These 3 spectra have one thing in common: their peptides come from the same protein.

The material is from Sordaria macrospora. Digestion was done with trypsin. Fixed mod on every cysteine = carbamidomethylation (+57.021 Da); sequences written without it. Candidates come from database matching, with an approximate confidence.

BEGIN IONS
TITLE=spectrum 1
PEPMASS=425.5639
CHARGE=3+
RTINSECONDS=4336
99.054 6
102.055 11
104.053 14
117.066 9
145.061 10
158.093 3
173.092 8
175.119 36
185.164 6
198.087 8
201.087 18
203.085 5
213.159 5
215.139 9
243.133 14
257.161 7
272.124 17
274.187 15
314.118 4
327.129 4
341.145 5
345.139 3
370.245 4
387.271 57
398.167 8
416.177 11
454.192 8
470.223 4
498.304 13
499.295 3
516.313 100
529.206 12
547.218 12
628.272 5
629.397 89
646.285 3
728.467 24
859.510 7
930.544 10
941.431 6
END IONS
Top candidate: GSAEAMVLELVR
ID confidence: 0.99
Peak assignments: y1 +R at 175.119, y2 +V at 274.187, y3 +L at 387.271, y4 +E at 516.313, y5 +L at 629.397, y6 +V at 728.467, y7 +M at 859.510, y8 +A at 930.544, b2 +GS at 145.061, b4 +AE at 345.139, b5 +A at 416.177, b6 +M at 547.218, b7 +V at 646.285, y1-NH3 at 158.093, y2-NH3 at 257.161, y3-NH3 at 370.245, y4-H2O at 498.304, b3-H2O at 198.087, b4-H2O at 327.129, b5-H2O at 398.167, b6-H2O at 529.206, b7-H2O at 628.272, a2 at 117.066, internal AE-CO at 173.092, internal VL-CO at 185.164, internal AE at 201.087, internal AM at 203.085, internal VL at 213.159, internal LE-CO at 215.139, internal LE at 243.133, internal AEA at 272.124, imm(E) at 102.055, imm(M) at 104.053

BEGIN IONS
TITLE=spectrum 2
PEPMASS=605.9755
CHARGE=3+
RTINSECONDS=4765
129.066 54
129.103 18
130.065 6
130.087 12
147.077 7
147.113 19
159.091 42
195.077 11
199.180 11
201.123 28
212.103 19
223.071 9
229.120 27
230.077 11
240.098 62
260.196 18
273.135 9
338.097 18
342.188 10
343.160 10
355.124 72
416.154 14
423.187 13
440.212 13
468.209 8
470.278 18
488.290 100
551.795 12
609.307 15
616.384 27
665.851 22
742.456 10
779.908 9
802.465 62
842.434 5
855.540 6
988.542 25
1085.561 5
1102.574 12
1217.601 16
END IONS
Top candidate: EQDLLDNWWKPMLK
ID confidence: 0.99
Peak assignments: y1 +K at 147.113, y2 +L at 260.196, y4 +PM at 488.290, y5 +K at 616.384, y6 +W at 802.465, y7 +W at 988.542, y8 +N at 1102.574, y8 2+ at 551.795, y9 +D at 1217.601, y9 2+ at 609.307, y10 2+ +L at 665.851, y12 2+ +DL at 779.908, y1-H2O at 129.103, y1-NH3 at 130.087, y4-H2O at 470.278, y8-NH3 at 1085.561, b2-H2O at 240.098, b3-H2O at 355.124, b4-H2O at 468.209, internal DL-CO at 201.123, internal DL at 229.120, internal DN at 230.077, internal LDN at 343.160, internal DNW at 416.154, imm(W) at 159.091

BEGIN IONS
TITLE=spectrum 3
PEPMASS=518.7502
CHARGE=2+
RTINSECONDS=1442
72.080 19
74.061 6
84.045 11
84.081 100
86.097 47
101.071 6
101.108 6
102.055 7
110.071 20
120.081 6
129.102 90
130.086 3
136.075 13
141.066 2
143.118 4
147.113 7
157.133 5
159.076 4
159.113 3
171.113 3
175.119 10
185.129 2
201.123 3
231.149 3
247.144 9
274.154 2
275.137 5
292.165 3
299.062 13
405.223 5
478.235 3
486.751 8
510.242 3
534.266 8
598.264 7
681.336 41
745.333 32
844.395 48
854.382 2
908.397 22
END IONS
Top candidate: KYFEM(ox)FR
ID confidence: 0.99
Peak assignments: y1 +R at 175.119, y4 +EM(ox)F at 598.264, y5 +F at 745.333, y6 +Y at 908.397, b2 +KY at 292.165, y3-CH4SO at 405.223, y4-CH4SO at 534.266, y5-CH4SO at 681.336, y6-CH4SO at 844.395, b2-H2O at 274.154, b2-NH3 at 275.137, a1 at 101.108, parent-CH4SO 2+ at 486.751, imm(E-H2O) at 84.045, imm(K-NH3) at 84.081, imm(E) at 102.055, imm(F) at 120.081, imm(Y) at 136.075

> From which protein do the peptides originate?
G domain-containing protein (SMACR_05289, A0A8S8ZJY5).

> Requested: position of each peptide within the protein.
KYFEMFR (67-73), EQDLLDNWWKPMLK (108-121), GSAEAMVLELVR (134-145).

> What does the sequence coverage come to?
Sequence coverage: 33/296 residues, 11%.